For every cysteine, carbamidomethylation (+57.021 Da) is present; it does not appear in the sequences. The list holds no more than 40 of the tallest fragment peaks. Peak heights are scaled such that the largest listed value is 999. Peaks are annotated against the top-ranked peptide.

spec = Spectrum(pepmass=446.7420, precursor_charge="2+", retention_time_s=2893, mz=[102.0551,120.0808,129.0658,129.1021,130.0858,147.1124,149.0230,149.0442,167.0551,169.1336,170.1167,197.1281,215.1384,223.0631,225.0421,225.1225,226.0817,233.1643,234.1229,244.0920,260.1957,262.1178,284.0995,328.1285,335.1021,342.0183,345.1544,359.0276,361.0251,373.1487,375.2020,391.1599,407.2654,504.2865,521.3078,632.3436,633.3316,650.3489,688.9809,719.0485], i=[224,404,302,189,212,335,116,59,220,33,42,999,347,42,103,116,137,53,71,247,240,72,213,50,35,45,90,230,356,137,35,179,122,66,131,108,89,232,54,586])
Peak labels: y(1) = 147.1124 | y(2) = 260.1957 | y(3) = 407.2654 | y(4) = 521.3078 | y(5) = 650.3489 | y(1)-H2O = 129.1021 | y(1)-NH3 = 130.0858 | y(5)-H2O = 632.3436 | b(2)-H2O = 225.1225 | a(1) = 102.0551 | a(2) = 215.1384 | int. ENF-H2O = 373.1487 | int. NFL = 375.2020 | int. ENF = 391.1599 | imm F = 120.0808
Best hit: EIENFLK
ID confidence: 99%
Modifications: none
Molecular formula: C41H65N9O13
Calculated mass: 891.4702 Da
Matched intensity: 41%
Protein match: Methyl-accepting transducer domain-containing protein (HMPREF9195_00142, A0AA87NV31)
Residues: 255-261
Order not fixed by the main ion series: E1-I2

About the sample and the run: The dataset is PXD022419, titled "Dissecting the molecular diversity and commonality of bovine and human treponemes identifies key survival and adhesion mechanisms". Sample details: material: cell pellet. Digestion enzyme: trypsin. Acquisition was done on Q Exactive.